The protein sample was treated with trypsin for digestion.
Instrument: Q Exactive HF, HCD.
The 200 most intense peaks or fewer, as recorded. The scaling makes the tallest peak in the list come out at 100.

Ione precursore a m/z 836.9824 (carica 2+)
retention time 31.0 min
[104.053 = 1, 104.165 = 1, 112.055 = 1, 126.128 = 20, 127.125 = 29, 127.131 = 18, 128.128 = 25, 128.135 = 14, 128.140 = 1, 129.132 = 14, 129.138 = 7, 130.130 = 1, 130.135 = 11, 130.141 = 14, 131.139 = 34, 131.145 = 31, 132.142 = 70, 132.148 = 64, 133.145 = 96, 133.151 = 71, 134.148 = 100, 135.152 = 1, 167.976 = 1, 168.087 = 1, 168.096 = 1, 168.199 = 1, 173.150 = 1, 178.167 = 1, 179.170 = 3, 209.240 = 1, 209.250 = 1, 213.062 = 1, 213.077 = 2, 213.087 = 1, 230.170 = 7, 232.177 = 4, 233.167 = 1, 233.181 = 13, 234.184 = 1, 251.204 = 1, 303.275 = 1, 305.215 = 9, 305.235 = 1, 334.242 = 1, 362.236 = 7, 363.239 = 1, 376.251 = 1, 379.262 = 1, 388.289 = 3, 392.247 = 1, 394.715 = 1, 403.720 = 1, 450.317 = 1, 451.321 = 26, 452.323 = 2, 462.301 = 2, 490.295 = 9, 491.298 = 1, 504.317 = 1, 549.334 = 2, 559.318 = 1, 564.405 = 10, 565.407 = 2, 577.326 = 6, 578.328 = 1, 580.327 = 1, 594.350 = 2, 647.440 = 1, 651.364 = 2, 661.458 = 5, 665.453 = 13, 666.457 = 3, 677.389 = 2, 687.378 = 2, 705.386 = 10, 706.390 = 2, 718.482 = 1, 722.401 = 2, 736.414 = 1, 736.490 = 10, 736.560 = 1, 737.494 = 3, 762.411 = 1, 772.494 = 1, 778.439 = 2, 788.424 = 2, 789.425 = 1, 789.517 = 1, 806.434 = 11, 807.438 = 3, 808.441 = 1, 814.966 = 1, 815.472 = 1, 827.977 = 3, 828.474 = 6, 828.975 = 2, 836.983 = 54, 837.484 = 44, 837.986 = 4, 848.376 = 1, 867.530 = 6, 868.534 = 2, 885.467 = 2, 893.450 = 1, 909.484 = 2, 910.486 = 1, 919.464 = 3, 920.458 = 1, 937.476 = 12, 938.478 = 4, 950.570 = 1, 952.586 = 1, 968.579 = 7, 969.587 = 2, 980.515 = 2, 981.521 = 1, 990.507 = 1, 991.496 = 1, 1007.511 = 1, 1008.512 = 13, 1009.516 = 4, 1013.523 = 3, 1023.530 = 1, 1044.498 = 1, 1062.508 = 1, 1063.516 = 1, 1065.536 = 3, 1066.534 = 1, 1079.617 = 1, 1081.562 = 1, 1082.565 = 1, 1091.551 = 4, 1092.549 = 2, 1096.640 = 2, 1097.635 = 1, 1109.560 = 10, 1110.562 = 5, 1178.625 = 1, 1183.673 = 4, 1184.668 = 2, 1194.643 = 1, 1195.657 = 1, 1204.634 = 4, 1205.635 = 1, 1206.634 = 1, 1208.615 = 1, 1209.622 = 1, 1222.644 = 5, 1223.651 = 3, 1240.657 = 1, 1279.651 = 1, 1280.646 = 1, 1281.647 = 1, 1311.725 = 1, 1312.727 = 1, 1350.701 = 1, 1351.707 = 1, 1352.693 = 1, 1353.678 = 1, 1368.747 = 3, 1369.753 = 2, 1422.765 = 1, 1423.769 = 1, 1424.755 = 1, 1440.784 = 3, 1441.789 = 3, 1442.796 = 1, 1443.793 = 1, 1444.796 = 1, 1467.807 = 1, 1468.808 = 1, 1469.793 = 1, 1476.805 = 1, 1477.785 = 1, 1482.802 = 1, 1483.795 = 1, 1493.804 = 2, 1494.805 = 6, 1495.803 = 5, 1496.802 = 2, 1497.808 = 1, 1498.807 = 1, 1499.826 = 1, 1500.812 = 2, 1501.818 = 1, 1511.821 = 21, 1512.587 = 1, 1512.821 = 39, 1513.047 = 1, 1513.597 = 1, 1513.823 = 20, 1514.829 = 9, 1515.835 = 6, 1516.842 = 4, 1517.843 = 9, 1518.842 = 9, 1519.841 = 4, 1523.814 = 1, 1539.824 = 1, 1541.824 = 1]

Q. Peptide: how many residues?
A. A total of 10 residues.

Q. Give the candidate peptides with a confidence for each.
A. (tmtpro)-GQSQTMATLK(tmtpro)
Certainty: confident
Alternatives: none in contention

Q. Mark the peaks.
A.
m/z 451.321: y_1
m/z 564.405: y_2
m/z 665.453: y_3
m/z 736.490: y_4
m/z 867.530: y_5
m/z 968.579: y_6
m/z 1096.640: y_7
m/z 1183.673: y_8
m/z 1311.725: y_9
m/z 362.236: b_1
m/z 490.295: b_2
m/z 577.326: b_3
m/z 705.386: b_4
m/z 806.434: b_5
m/z 937.476: b_6
m/z 1008.512: b_7
m/z 1109.560: b_8
m/z 1222.644: b_9
m/z 647.440: y_3-H2O
m/z 718.482: y_4-H2O
m/z 950.570: y_6-H2O
m/z 1079.617: y_7-NH3
m/z 559.318: b_3-H2O
m/z 687.378: b_4-H2O
m/z 788.424: b_5-H2O
m/z 919.464: b_6-H2O
m/z 990.507: b_7-H2O
m/z 1091.551: b_8-H2O
m/z 1204.634: b_9-H2O
m/z 334.242: a_1
m/z 462.301: a_2
m/z 549.334: a_3
m/z 677.389: a_4
m/z 778.439: a_5
m/z 909.484: a_6
m/z 980.515: a_7
m/z 1081.562: a_8
m/z 1194.643: a_9
m/z 827.977: p-H2O 2+
m/z 828.474: p-NH3 2+
m/z 836.983: p 2+
m/z 104.053: M immonium
m/z 305.215: tag ion
m/z 126.128: reporter ion
m/z 127.125: reporter ion
m/z 127.131: reporter ion
m/z 128.128: reporter ion
m/z 128.135: reporter ion
m/z 128.140: reporter ion
m/z 129.132: reporter ion
m/z 129.138: reporter ion
m/z 130.130: reporter ion
m/z 130.135: reporter ion
m/z 130.141: reporter ion
m/z 131.139: reporter ion
m/z 131.145: reporter ion
m/z 132.142: reporter ion
m/z 132.148: reporter ion
m/z 133.145: reporter ion
m/z 133.151: reporter ion
m/z 134.148: reporter ion
m/z 135.152: reporter ion
m/z 363.239: b_1 13C
m/z 452.323: y_1 13C
m/z 491.298: b_2 13C
m/z 565.407: y_2 13C
m/z 578.328: b_3 13C
m/z 666.457: y_3 13C
m/z 706.390: b_4 13C
m/z 737.494: y_4 13C
m/z 789.425: b_5-H2O 13C
m/z 807.438: b_5 13C
m/z 808.441: b_5 13C2
m/z 828.975: p-NH3 2+ 13C
m/z 837.484: p 2+ 13C
m/z 837.986: p 2+ 13C2
m/z 868.534: y_5 13C
m/z 910.486: a_6 13C
m/z 938.478: b_6 13C
m/z 969.587: y_6 13C
m/z 981.521: a_7 13C
m/z 1009.516: b_7 13C
m/z 1082.565: a_8 13C
m/z 1092.549: b_8-H2O 13C
m/z 1097.635: y_7 13C
m/z 1110.562: b_8 13C
m/z 1184.668: y_8 13C
m/z 1195.657: a_9 13C
m/z 1205.635: b_9-H2O 13C
m/z 1206.634: b_9-H2O 13C2
m/z 1223.651: b_9 13C
m/z 1312.727: y_9 13C

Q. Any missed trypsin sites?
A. Zero missed sites.

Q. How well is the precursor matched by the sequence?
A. Using the theoretical m/z of 836.9810, one obtains an error of +1.6 ppm.

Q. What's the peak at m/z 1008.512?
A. m/z 1008.512: b_7, the first 7 residues (GQSQTMA), charge 1+.

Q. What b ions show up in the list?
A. b1, b2, b3, b4, b5, b6, b7, b8 and b9.